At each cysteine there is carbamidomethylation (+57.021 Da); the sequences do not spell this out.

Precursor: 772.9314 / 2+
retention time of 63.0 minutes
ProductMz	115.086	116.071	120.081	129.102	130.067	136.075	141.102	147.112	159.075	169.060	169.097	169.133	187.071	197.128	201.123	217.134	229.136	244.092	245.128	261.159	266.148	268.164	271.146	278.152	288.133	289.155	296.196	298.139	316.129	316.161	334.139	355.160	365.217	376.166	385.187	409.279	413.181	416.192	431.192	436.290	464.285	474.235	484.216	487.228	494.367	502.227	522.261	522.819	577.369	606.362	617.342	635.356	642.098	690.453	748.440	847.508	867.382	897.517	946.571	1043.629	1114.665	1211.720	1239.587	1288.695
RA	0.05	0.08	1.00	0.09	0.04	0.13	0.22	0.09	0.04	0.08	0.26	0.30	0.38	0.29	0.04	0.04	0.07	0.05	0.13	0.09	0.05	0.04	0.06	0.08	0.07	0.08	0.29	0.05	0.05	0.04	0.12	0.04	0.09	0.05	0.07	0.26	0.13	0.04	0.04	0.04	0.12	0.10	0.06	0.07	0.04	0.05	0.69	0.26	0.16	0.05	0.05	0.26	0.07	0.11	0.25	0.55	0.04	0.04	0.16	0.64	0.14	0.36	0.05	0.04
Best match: EGFPAPVVILPFMK, probability 0.99
Modified residues: none | Calculated mass: 1543.8473 Da | Matched intensity: 74% | Bonds covered: 10 of 13 | Observed mass: 1543.848 Da
Fragment matches: {"147.112": "y_1", "278.152": "y_2", "635.356": "y_5", "748.440": "y_6", "847.508": "y_7", "946.571": "y_8", "1043.629": "y_9", "1114.665": "y_10", "1211.720": "y_11", "606.362": "y_11++", "187.071": "b_2", "334.139": "b_3", "431.192": "b_4", "502.227": "b_5", "129.102": "y_1-H2O", "169.060": "b_2-H2O", "316.129": "b_3-H2O", "413.181": "b_4-H2O", "484.216": "b_5-H2O", "159.075": "a_2", "474.235": "a_5", "141.102": "internal PA-CO", "169.097": "internal PA", "169.133": "internal PV-CO", "197.128": "internal PV", "217.134": "internal FP-CO", "245.128": "internal FP", "266.148": "internal PAP", "268.164": "internal APV", "296.196": "internal PVV", "365.217": "internal PAPV", "376.166": "internal PFM", "409.279": "internal PVVI", "464.285": "internal PAPVV", "577.369": "internal PAPVVI", "120.081": "immonium F"}

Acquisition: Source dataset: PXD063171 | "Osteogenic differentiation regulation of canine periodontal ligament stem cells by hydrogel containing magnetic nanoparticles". Organism(s): Canis lupus lupus. The study tests whether an injectable silk fibroin hydrogel containing magnetic nanohydroxyapatite and/or osteogenic growth peptide promotes osteogenic differentiation of canine periodontal ligament stem cells. Proteomics of cells cultured with the different hydrogel formulations was used to identify the signalling pathways involved. Sample details: material: periodontal ligament stem cells. Peptides were produced with trypsin as the protease. Acquired on Q Exactive.